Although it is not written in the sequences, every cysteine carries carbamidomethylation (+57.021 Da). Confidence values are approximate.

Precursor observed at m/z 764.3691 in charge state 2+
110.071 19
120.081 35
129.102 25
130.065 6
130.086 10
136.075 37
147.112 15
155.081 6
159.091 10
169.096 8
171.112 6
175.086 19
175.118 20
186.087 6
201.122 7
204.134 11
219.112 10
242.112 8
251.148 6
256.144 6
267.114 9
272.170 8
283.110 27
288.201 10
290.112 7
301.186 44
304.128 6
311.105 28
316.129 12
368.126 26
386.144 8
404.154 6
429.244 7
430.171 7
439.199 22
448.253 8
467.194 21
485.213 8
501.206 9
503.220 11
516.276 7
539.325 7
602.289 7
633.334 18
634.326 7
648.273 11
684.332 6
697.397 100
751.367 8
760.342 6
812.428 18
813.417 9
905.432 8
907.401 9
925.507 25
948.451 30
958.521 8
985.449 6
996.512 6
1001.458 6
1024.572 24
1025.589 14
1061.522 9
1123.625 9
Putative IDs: {"M(ox)YGVLPW(diox)NAFPGK": "fairly confident"}
PTMs: oxidation on M1 and dioxidation on W7
Monoisotopic mass: 1526.7228 Da
Intensity explained: 46%
Bond coverage: 9 of 12
Protein: Myelin proteolipid protein (Plp1, P60202)
Protein's organism: Mus musculus
Neutral mass: 1526.724 Da
Residues whose order the peaks leave open: M1-Y2, P6-W7, N8-A9
Peak assignments: immonium F at 120.08; y1-18 at 129.10; y1-17 at 130.09; immonium Y at 136.08; y1 at 147.11; immonium W at 159.09; y2 at 204.13; a2 at 283.11; y3 at 301.19; b3-64 at 304.13; b2 at 311.11; b3 at 368.13; internal-W(diox)NA at 404.15; internal-PW(diox)N at 430.17; a4 at 439.20; y4 at 448.25; b4 at 467.19; internal-PW(diox)NA at 501.21; b5-64 at 516.28; y6 at 633.33; internal-PW(diox)NAF at 648.27; y8 at 948.45

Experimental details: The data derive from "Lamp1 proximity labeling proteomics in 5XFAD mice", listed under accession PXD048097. Derived from Mus musculus. Recorded for this sample: treatment: proximity labeling with Lamp1 bait. The digest was prepared with trypsin. How were the spectra acquired? On Q Exactive, using HCD.